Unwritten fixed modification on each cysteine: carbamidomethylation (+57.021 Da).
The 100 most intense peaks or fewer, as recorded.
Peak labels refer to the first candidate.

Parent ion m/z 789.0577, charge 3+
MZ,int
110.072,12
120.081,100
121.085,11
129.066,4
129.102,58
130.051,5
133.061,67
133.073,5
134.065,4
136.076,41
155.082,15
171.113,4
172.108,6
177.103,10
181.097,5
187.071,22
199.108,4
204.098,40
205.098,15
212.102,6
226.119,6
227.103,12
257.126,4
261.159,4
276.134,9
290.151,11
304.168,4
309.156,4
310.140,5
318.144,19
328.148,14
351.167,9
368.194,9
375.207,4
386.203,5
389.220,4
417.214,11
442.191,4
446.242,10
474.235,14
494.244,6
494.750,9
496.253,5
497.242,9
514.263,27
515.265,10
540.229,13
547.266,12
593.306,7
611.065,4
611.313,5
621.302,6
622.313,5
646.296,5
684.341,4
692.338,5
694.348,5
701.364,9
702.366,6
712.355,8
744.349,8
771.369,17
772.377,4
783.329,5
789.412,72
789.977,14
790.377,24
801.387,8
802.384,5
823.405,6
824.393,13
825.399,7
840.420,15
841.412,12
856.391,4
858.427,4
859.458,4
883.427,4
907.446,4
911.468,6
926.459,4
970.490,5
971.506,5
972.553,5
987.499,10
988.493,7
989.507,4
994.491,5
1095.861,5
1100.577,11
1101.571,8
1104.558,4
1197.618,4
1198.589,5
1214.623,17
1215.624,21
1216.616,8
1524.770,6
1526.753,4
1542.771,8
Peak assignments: 120.081 imm(F), 121.085 imm(F)+i, 130.051 b1, 133.061 y1, 134.065 y1+i, 136.076 imm(Y), 155.082 PG internal, 171.113 PT-28 internal, 177.103 GF-28 internal, 181.097 PT-18 internal, 187.071 y2-17, 199.108 PT internal, 204.098 y2, 205.098 GF internal, 212.102 NP internal, 226.119 QP internal, 227.103 PE internal, 257.126 QQ internal, 261.159 FI internal, 276.134 QF internal, 304.168 VGF internal, 310.140 PET-18 internal, 318.144 PGY internal, 328.148 PET internal, 351.167 y3, 368.194 b3-18, 386.203 b3, 389.220 QFI internal, 417.214 PGYV internal, 442.191 NPET internal, 474.235 PTQF internal, 494.244 b8^2, 496.253 b4-18, 497.242 b4-17, 514.263 b4, 515.265 b4+i, 593.306 b5-18, 611.313 b5, 621.302 PGYVGF internal, 694.348 b6-18, 701.364 PTQFIN internal, 702.366 PTQFIN internal+i, 712.355 b6, 771.369 b13^2, 823.405 b7-17, 824.393 y8, 825.399 y8+i, 840.420 b7, 907.446 y9-18, 970.490 b17-18^2, 987.499 b8, 1100.577 b9, 1101.571 b9+i, 1214.623 b10, 1215.624 b10+i
Top hit: [Acetyl]-SKQQPTQFINPETPGYVGFAN
Probability: 99%
Other candidates: -
Modifications: acetylation on the N-terminus; Elemental formula: C107H157N27O34; Theoretical neutral mass: 2364.1386 Da; Intensity explained: 63%; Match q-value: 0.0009; Protein match: Septin-2 (SEPTIN2, Q15019); Protein's organism: Homo sapiens

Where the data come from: The sample originates from Homo sapiens. Conditions of this sample: strain: BT245; material: cells; genotype: H3K27M knockout (mutant H3F3A allele disrupted); health: diffuse midline glioma, H3K27-altered; treatment: untreated; medium: tumour stem medium; extract: HLA class I immunoprecipitation (W6/32). Which protease was used? None; the peptides were measured undigested. Run on Orbitrap Exploris 480, fragmented with HCD.